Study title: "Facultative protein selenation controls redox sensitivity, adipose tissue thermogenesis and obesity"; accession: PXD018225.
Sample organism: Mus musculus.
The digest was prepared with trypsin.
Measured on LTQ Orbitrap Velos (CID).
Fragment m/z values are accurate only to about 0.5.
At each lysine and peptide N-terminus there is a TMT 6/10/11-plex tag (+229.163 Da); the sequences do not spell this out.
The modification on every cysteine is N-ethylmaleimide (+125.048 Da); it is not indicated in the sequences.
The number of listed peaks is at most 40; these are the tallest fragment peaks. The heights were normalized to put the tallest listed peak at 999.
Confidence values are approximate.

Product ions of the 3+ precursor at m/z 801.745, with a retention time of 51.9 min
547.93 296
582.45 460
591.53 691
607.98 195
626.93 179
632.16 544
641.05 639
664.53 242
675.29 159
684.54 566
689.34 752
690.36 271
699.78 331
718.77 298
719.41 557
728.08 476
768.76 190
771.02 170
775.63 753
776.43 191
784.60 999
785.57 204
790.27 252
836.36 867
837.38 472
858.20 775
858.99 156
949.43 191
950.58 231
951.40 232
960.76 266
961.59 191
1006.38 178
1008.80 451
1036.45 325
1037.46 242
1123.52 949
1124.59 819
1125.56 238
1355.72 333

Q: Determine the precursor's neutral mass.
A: (m/z − 1.00728) × 3 = 2402.213 Da.

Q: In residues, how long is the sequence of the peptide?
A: Residues: 20.

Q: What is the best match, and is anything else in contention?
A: RATSSFSQSVSSLFGEDNVR (almost certain)

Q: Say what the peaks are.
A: 632.16 (y5); 689.34 (y6); 836.36 (y7); 949.43 (y8); 1036.45 (y9); 1123.52 (y10); 719.41 (y13^2+); 547.93 (b8^2+); 591.53 (b9^2+); 641.05 (b10^2+); 684.54 (b11^2+); 728.08 (b12^2+); 784.60 (b13^2+); 858.20 (b14^2+); 951.40 (b16^2+); 1008.80 (b17^2+); 675.29 (b11-18^2+); 690.36 (y6 13C); 837.38 (y7 13C); 1037.46 (y9 13C); 1124.59 (y10 13C)

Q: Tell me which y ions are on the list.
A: y5, y6, y7, y8, y9, y10 and y13.

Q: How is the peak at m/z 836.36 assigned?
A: Ion y7 is the peak at m/z 836.36: the last 7 residues (FGEDNVR), charge 1+.